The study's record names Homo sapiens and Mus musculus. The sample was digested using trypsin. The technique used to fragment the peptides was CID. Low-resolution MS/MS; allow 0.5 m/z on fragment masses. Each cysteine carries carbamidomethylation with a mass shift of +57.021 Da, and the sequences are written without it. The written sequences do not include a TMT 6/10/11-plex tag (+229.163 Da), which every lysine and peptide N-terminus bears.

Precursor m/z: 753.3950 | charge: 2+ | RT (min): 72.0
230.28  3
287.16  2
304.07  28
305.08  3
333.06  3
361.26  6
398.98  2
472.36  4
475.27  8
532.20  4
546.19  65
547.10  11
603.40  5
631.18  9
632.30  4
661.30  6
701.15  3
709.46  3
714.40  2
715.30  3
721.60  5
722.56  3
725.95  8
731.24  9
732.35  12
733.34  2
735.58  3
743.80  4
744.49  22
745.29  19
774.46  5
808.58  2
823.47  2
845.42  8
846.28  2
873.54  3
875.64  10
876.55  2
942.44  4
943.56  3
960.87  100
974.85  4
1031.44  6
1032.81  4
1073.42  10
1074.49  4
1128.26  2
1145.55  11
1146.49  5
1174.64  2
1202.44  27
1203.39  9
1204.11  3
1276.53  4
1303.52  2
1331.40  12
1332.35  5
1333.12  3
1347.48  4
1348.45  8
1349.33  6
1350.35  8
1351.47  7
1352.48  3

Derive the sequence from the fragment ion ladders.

The precursor, m/z 753.3950 with charge state 2+, has neutral mass 1504.775 Da.

y ions: C-terminus first, starting mass water plus a proton (19.018):
y2 304.07: +285.05 = a gap that fits E + R, or V + W (order open)
y4 546.19: +242.12 = a gap that fits E + L/I, or N + Q (order open)
y5 661.30: +115.11 = D
y6 774.46: +113.16 = L/I
y7 875.64: +101.18 = T
y ion 1031.44: +155.80 = a gap that fits R, or G + V (order open)
y ion 1145.55: +114.11 = N
MH+ exceeds the last y ion by 360.23, corresponding to M with the terminal +229.16

b ions: N-terminus first, starting mass one proton (1.007):
b1 361.26: +360.25 = M with the terminal +229.16
b2 475.27: +114.01 = N
b3 532.20: +56.93 = G
b4 631.18: +98.98 = V
b5 732.35: +101.17 = T
b6 845.42: +113.07 = L/I
b8 1073.42: +228.00 = a gap that fits D + L/I, or E + V, or M + P, or N + N (order open)
b9 1202.44: +129.02 = E
b10 1331.40: +128.96 = E
Subtracting water and the last b ion from MH+: 156.37 = R

Between the cleavages of b 1073.42 and y 546.19, by the precursor mass: 112.82 = L/I

The peptide MNGVTLDLEER is the match, with a theoretical mass of 1504.776 Da. Telling L from I takes more than these masses.

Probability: 99%
Peak labels: 287.16 (y2-NH3); 304.07 (y2); 333.06 (a1); 361.26 (b1); 475.27 (b2); 532.20 (b3); 546.19 (y4); 547.10 (y4 M+1); 603.40 (a4); 631.18 (b4); 632.30 (b4 M+1); 661.30 (y5); 714.40 (b5-H2O); 715.30 (b5-NH3); 732.35 (b5); 733.34 (b5 M+1); 744.49 (parent-H2O(2+)); 774.46 (y6); 845.42 (b6); 846.28 (b6 M+1); 875.64 (y7); 876.55 (y7 M+1); 942.44 (b7-H2O); 1031.44 (y9); 1073.42 (b8); 1074.49 (b8 M+1); 1145.55 (y10); 1146.49 (y10 M+1); 1174.64 (a9); 1202.44 (b9); 1203.39 (b9 M+1); 1331.40 (b10); 1332.35 (b10 M+1)